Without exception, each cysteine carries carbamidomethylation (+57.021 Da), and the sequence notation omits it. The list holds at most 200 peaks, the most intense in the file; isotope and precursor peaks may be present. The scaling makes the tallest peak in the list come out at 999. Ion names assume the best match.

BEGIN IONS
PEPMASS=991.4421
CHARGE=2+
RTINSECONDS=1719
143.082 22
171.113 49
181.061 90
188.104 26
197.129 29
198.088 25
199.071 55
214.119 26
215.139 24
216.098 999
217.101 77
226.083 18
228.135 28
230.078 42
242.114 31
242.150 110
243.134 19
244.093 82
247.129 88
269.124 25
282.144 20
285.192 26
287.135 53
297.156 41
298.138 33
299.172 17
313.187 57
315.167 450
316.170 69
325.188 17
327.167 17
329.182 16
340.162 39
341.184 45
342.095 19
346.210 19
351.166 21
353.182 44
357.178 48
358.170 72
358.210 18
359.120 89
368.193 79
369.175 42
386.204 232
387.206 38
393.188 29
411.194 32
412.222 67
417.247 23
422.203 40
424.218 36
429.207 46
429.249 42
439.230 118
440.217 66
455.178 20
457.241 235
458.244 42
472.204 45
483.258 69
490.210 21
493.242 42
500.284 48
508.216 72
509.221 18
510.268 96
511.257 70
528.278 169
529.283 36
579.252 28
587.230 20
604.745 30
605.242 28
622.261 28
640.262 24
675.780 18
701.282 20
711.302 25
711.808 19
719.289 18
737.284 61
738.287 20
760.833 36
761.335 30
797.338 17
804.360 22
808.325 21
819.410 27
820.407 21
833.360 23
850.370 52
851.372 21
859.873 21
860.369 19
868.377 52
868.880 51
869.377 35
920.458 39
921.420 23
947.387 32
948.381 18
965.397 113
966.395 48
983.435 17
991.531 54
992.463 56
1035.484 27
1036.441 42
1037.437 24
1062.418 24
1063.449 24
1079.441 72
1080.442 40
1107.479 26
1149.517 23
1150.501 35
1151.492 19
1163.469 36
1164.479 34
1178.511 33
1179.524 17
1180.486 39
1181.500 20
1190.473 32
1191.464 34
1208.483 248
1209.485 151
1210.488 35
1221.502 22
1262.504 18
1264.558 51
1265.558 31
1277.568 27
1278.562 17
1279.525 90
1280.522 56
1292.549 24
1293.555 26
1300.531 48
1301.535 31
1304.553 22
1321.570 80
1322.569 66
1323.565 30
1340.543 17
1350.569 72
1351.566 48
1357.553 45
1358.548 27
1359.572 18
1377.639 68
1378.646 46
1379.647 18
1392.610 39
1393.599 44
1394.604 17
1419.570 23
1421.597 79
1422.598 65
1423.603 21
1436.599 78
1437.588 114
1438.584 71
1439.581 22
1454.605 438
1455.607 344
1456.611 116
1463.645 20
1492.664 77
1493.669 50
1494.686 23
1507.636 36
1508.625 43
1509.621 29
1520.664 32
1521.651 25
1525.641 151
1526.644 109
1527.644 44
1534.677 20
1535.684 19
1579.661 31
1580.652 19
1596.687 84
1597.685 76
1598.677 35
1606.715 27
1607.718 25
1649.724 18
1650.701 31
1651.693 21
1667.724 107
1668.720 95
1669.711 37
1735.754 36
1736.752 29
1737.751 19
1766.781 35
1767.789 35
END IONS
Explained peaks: y_2 at 247.129; y_4 at 490.210; y_7 at 833.360; y_8 at 947.387; y_9 at 1062.418; y_10 at 1163.469; y_11 at 1300.531; y_12 at 1357.553; y_13 at 1454.605; y_14 at 1525.641; y_15 at 1596.687; y_16 at 1667.724; y_17 at 1766.781; b_2 at 216.098; b_3 at 315.167; b_4 at 386.204; b_5 at 457.241; b_6 at 528.278; b_9 at 819.410; b_10 at 920.458; b_11 at 1035.484; b_13 at 1264.558; b_14 at 1377.639; b_15 at 1492.664; b_16 at 1606.715; b_17 at 1735.754; b_17(2+) at 868.377; y_4-18 at 472.204; y_5-18 at 587.230; y_13-18 at 1436.599; y_13-17 at 1437.588; y_13-17(2+) at 719.289; y_14-18 at 1507.636; y_14-17 at 1508.625; y_15-17 at 1579.661; y_16-17 at 1650.701; b_2-18 at 198.088; b_2-17 at 199.071; b_3-18 at 297.156; b_3-17 at 298.138; b_4-18 at 368.193; b_4-17 at 369.175; b_5-18 at 439.230; b_5-17 at 440.217; b_6-18 at 510.268; b_6-17 at 511.257; b_17-17(2+) at 859.873; a_2 at 188.104; a_4 at 358.210; a_5 at 429.249; a_6 at 500.284; int AA at 143.082; int VA at 171.113; int AAA at 214.119; int EL-28 at 215.139; int NE-18 at 226.083; int QV at 228.135; int N[Deamidated]N at 230.078; int VAA at 242.150; int EL at 243.134; int NE at 244.093; int QVA at 299.172; int VAAA at 313.187; int NEL at 357.178; int DNE at 359.120; int PGHT at 393.188; int PGHTN[Deamidated] at 508.216; int PGHTN[Deamidated]N at 622.261; b_2 iso1 at 217.101; b_3 iso1 at 316.170; b_4 iso1 at 387.206; b_5 iso1 at 458.244; int PGHTN[Deamidated] iso1 at 509.221; b_6 iso1 at 529.283; b_9 iso1 at 820.407; b_17-17(2+) iso1 at 860.369; b_17(2+) iso1 at 868.880; b_17(2+) iso2 at 869.377; y_8 iso1 at 948.381; y_10 iso1 at 1164.479; b_13 iso1 at 1265.558; y_11 iso1 at 1301.535; y_12 iso1 at 1358.548; y_12 iso2 at 1359.572; b_14 iso1 at 1378.646; b_14 iso2 at 1379.647; y_13-17 iso1 at 1438.584; y_13-17 iso2 at 1439.581; y_13 iso1 at 1455.607; y_13 iso2 at 1456.611; b_15 iso1 at 1493.669; b_15 iso2 at 1494.686; y_14-17 iso1 at 1509.621; y_14 iso1 at 1526.644; y_14 iso2 at 1527.644; y_15-17 iso1 at 1580.652; y_15 iso1 at 1597.685; y_15 iso2 at 1598.677; b_16 iso1 at 1607.718; y_16-17 iso1 at 1651.693; y_16 iso1 at 1668.720; y_16 iso2 at 1669.711; b_17 iso1 at 1736.752; b_17 iso2 at 1737.751; y_17 iso1 at 1767.789
Leading candidate: SQVAAAPGHTN[Deamidated]NDLDNELD
P(correct): 95%
Lower-ranked matches: SQVAAAPGHTNN[Deamidated]DLDNELD 5%
Too few site-determining ions to place the modification firmly.
Calculated mass: 1980.8661 Da
Error: +1.8 ppm
Intensity explained: 67%
Bond coverage: 16 of 18
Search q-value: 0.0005
Protein: Mannose/fructose/sorbose family PTS transporter subunit IIC (GPY51_23290, A0A6L9JXU7)
Measured neutral mass: 1980.870 Da

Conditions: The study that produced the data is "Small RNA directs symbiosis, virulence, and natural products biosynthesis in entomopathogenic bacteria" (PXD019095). The sample was prepared from Photorhabdus laumondii. Protease for the digest: trypsin. For these measurements the instrument was Q Exactive.